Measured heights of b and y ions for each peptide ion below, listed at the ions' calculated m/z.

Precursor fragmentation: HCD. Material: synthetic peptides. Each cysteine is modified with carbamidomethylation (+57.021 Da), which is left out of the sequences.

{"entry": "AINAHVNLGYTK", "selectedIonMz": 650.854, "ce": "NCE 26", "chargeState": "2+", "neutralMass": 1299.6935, "peakList": [[147.113, 0.167, "y1"], [185.128, 0.167, "b2"], [248.160, 0.267, "y2"], [299.171, 0.300, "b3"], [370.208, 0.100, "b4"], [411.224, 0.067, "y3"], [466.253, 0.267, "y8 2+"], [468.245, 0.100, "y4"], [501.772, 0.133, "y9 2+"], [507.267, 0.200, "b5"], [558.793, 1.000, "y10 2+"], [577.801, 0.033, "b11 2+"], [581.329, 0.067, "y5"], [606.336, 0.200, "b6"], [615.336, 0.167, "y11 2+"], [695.372, 0.267, "y6"], [720.379, 0.067, "b7"], [794.441, 0.367, "y7"], [833.463, 0.100, "b8"], [890.484, 0.133, "b9"], [931.500, 0.500, "y8"], [1002.537, 0.200, "y9"], [1053.548, 0.233, "b10"], [1116.580, 0.300, "y10"], [1154.595, 0.067, "b11"]]}

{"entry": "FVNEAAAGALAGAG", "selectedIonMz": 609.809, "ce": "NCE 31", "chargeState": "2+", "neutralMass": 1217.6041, "peakList": [[147.076, 0.350, "y2"], [204.098, 0.280, "y3"], [247.144, 0.170, "b2"], [275.135, 0.270, "y4"], [361.187, 0.090, "b3"], [388.219, 0.090, "y5"], [490.230, 0.100, "b4"], [561.267, 0.120, "b5"], [632.304, 0.110, "b6"], [703.341, 0.100, "b7"], [760.362, 0.330, "b8"], [831.400, 1.000, "b9"], [944.484, 0.230, "b10"], [1072.542, 0.050, "b12"]]}

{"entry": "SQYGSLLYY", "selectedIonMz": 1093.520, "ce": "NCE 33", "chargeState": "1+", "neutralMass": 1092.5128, "peakList": [[182.081, 0.020, "y1"], [216.098, 1.000, "b2"], [345.145, 0.360, "y2"], [379.161, 0.360, "b3"], [436.183, 0.310, "b4"], [523.215, 0.230, "b5"], [636.299, 0.360, "b6"], [749.383, 0.190, "b7"], [912.446, 0.060, "b8"]]}